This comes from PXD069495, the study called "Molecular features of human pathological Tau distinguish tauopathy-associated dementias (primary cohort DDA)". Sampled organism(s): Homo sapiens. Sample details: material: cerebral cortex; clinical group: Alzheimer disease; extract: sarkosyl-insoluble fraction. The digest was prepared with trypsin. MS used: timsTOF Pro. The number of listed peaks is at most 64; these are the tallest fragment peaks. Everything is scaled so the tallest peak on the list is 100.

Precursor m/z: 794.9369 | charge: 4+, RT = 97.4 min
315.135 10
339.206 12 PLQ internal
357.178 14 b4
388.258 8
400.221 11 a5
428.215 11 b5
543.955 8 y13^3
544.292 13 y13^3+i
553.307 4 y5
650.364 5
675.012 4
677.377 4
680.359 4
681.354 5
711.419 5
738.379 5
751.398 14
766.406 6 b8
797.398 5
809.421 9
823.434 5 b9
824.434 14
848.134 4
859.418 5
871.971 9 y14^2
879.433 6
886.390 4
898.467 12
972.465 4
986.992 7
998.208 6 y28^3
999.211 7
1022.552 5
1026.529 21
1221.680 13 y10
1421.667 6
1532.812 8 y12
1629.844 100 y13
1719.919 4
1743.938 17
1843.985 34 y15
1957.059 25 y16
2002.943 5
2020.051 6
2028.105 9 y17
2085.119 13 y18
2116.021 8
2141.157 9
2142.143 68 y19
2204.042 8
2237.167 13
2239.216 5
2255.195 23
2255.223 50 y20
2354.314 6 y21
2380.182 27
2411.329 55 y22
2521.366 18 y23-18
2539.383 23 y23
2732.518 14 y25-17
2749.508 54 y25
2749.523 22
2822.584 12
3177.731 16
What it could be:
- IAGDAPLQGVLGGALTIPC[Propionamide]HVHYLRPPPSR - very high
Mods: propionamide on C19
Formula: C143H230N42O38S
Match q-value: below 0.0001
Protein: Brevican core protein (BCAN, Q96GW7)
Residues whose order the peaks leave open: I1-A2, G3-D4, P6-L7, C19-H20, V21-R25, P26-R30